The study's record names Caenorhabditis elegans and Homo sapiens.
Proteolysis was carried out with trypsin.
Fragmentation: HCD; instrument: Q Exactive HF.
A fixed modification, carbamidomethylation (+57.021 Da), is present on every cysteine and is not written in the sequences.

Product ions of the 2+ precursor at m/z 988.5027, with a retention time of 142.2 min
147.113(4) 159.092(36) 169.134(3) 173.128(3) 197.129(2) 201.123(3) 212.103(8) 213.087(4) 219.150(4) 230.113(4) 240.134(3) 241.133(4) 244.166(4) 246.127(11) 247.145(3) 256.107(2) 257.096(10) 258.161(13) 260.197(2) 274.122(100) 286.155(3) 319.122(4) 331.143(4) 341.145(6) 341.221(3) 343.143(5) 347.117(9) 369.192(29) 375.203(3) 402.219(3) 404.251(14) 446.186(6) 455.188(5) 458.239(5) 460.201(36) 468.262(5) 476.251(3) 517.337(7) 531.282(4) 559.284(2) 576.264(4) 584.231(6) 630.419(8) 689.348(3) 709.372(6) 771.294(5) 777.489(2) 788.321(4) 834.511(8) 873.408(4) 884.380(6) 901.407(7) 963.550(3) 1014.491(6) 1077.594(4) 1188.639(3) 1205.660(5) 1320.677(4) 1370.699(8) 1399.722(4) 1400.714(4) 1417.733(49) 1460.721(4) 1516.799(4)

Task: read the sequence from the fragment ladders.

With a charge of 2+, the precursor at m/z 988.5027 amounts to 1974.991 Da as a neutral molecule.

y series, C-terminal residue first, counted from water plus a proton (19.018):
y1 147.113: +128.095 = K
y2 260.197: +113.084 = L/I
y4 404.251: +144.054 = a gap that could be G + S
y5 517.337: +113.086 = L/I
y6 630.419: +113.082 = L/I
y7 777.489: +147.070 = F
y8 834.511: +57.022 = G
y9 963.550: +129.039 = E
y10 1077.594: +114.044 = N
y11 1205.660: +128.066 = Q
y12 1320.677: +115.017 = D
y13 1417.733: +97.056 = P
y14 1516.799: +99.066 = V
Intact peptide (MH+) less the final y ion: 459.20 = a gap, left open

From the N-terminus, the b series, with one proton (1.007) as its origin:
b2 274.122: +273.115 = a gap that could be C(+57.02) + L/I, or S + W
b3 460.201: +186.079 = W

What the steps support is <273.115>WVPDQNEGFLL<144.054>LK; they leave the rest open. Read L as L or I.

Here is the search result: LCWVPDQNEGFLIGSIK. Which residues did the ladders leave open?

- LC[+57.0215]: calculated 273.115, observed 273.115
- GS: calculated 144.053, observed 144.054
Peptide mass: 1974.987 Da (calculated).

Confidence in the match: 99%
Matched peaks: 147.113 [y1+ +K] | 260.197 [y2+ +I] | 404.251 [y4+ +GS] | 517.337 [y5+ +I] | 630.419 [y6+ +L] | 777.489 [y7+ +F] | 834.511 [y8+ +G] | 963.550 [y9+ +E] | 1077.594 [y10+ +N] | 1205.660 [y11+ +Q] | 1320.677 [y12+ +D] | 1417.733 [y13+ +P] | 709.372 [y13++] | 1516.799 [y14+ +V] | 274.122 [b2+ +LC] | 460.201 [b3+ +W] | 1399.722 [y13-H2O+] | 1400.714 [y13-NH3+] | 246.127 [a2+] | 169.134 [internal VP-CO] | 173.128 [internal SI-CO] | 197.129 [internal VP] | 201.123 [internal SI] | 213.087 [internal PD] | 258.161 [internal WV-CO] | 286.155 [internal WV] | 319.122 [internal CW-CO] | 341.145 [internal PDQ] | 347.117 [internal CW] | 446.186 [internal CWV] | 455.188 [internal PDQN] | 584.231 [internal PDQNE] | 159.092 [W immonium]